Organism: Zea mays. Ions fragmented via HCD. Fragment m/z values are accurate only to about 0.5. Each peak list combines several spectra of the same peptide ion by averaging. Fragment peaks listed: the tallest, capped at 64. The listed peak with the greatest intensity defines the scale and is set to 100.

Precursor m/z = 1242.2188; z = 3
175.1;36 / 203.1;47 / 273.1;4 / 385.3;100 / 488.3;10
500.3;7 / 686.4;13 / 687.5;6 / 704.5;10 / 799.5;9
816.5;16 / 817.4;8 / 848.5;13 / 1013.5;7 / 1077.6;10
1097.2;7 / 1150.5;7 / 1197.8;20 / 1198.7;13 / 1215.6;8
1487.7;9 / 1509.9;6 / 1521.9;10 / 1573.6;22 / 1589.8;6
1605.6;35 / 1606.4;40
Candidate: AMLSIPASNGFEIGSGFAGTDLTGSEHNDEFYM[Oxidation]DK, 0.60
Explained peaks:
385.3  b4-H2O
203.1  b2
175.1  a2
1605.6  y30^2
1197.8  y22^2
848.5  y6
488.3  a5
1077.6  y8
1487.7  y12
1097.2  y19^2